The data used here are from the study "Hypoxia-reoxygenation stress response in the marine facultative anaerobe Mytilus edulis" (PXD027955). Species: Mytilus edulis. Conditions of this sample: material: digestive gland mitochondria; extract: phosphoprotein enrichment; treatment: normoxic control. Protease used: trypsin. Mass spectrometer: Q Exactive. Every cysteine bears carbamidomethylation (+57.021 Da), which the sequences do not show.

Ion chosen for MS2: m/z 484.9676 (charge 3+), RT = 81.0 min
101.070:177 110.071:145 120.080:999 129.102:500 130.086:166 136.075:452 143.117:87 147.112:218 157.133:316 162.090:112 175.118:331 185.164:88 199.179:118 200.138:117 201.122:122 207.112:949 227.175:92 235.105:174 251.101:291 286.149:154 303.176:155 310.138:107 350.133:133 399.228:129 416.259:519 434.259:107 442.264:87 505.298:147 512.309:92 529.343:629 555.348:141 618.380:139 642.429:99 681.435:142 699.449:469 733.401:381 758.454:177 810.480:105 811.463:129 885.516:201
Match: AKELLAQGLLLQR (almost certain)
Mods: none
Monoisotopic mass: 1451.8824 Da
Cleavages seen: 9 of 12
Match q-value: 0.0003
Precursor neutral mass: 1451.881 Da
Stretches of unproven order: A1-K2, E3-L4, A6-Q7
Marked peaks:
529.343  y(4)
416.259  y(3)
699.449  y(6)
175.118  y(1)
101.070  imm(Q)
303.176  y(2)
286.149  y(2)-NH3
555.348  b(5)
618.380  y(11)-H2O++
811.463  b(8)
200.138  b(2)
810.480  y(7)-NH3
642.429  y(5)
442.264  b(4)